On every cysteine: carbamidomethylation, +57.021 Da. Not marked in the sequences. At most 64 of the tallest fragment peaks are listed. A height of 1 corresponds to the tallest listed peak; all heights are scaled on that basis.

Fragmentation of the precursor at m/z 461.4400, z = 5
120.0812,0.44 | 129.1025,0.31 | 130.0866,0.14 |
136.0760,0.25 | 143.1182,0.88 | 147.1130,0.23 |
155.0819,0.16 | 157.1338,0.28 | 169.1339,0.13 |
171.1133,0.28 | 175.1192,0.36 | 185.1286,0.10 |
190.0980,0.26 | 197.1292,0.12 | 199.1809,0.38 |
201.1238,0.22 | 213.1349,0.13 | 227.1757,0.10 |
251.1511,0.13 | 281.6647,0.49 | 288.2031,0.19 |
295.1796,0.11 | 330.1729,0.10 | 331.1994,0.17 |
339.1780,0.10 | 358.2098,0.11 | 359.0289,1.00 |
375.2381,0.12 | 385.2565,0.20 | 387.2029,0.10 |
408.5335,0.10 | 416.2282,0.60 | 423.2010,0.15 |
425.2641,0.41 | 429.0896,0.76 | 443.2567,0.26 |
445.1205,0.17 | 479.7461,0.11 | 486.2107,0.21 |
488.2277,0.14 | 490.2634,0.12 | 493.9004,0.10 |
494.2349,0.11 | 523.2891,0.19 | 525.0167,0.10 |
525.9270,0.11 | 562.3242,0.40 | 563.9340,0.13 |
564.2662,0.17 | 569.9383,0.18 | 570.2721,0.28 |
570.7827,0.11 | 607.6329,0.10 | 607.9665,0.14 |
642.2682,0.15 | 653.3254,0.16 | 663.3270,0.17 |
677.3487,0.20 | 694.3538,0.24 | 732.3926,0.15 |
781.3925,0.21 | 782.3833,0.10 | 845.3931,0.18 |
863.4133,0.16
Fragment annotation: {"a2": 143.1182, "b2": 171.1133, "y1": 175.1192, "y3 2+": 213.1349, "y4 2+": 281.6647, "y2": 288.2031, "y5 2+": 339.1780, "y7-H2O 2+": 423.2010, "y3": 425.2641, "y8-H2O 2+": 479.7461, "y12 3+": 493.9004, "y12 3+ isotope": 494.2349, "y4": 562.3242, "y14 3+": 569.9383, "y14 3+ isotope": 570.2721, "y15 3+": 607.6329, "y15 3+ isotope": 607.9665, "y5": 677.3487, "y7": 863.4133}
Plausible peptides:
1. AVQALIDLHNHDLGEN[Deamidated]HHLR (prob. 0.99)
Elemental formula: C99H155N33O31; Share of listed intensity explained: 33%; Bond coverage: 10 of 19; Protein: Polypyrimidine tract-binding protein 1 (PTBP1, P26599); Residues: 530-549; Protein's organism: Homo sapiens; Measured neutral mass: 2302.164 Da; Order taken from the database: A1-V2, Q3-L5, D7-L8, H9-L13, G14-E15

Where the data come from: The analysed material came from Homo sapiens. Sample details: run type: fraction series; strain: HEK293; material: cells; dose: 250 µg peptide; fraction: 05. The fragmentation method was HCD.